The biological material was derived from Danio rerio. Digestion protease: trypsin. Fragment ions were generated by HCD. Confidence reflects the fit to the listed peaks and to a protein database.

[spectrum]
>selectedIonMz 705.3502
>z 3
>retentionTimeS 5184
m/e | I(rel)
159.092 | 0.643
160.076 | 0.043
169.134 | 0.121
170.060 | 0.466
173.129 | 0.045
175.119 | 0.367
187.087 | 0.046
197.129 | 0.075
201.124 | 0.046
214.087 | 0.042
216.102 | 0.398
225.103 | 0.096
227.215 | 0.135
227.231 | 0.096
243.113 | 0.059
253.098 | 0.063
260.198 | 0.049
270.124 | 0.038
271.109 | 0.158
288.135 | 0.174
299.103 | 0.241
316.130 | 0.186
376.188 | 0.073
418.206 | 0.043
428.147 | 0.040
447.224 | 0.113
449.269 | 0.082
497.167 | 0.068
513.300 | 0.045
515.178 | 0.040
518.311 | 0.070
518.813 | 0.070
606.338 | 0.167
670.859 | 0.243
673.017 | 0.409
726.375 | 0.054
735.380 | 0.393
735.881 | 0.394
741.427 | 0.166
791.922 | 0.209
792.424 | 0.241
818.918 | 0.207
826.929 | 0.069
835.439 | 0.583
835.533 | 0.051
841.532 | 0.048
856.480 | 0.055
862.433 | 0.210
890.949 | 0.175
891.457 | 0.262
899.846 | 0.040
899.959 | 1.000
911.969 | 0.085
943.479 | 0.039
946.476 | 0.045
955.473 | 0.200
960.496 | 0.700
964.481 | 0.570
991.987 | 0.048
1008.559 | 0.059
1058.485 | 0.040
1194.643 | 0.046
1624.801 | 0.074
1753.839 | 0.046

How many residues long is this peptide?
16 amino acid residues.

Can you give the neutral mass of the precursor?
Neutral mass = 3 × (m/z − 1.00728) = 2113.029 Da.

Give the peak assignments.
{"159.092": "immonium W", "173.129": "internal SI-CO", "175.119": "y1", "201.124": "internal SI", "288.135": "a2", "316.130": "b2", "418.206": "y3", "449.269": "y7^2", "513.300": "y8^2", "606.338": "y9^2", "670.859": "y10^2", "726.375": "y11-H2O^2", "735.380": "y11^2", "735.881": "y11^2+i", "741.427": "y6", "791.922": "y12^2", "792.424": "y12^2+i", "826.929": "y13-NH3^2", "835.439": "y13^2", "890.949": "y14-H2O^2", "891.457": "y14-H2O^2+i", "899.959": "y14^2", "955.473": "y15-H2O^2", "964.481": "y15^2", "1008.559": "y8-NH3", "1194.643": "y9-NH3"}

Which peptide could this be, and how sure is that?
WEESIEEWQRPILQDR
Certainty: near certain

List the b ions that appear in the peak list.
b2.

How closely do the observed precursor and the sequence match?
The computed m/z is 705.3482; the error is therefore +2.8 ppm.

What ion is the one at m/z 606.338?
For m/z 606.338, the assignment is y9^2: the last 9 residues (WQRPILQDR), charge 2+.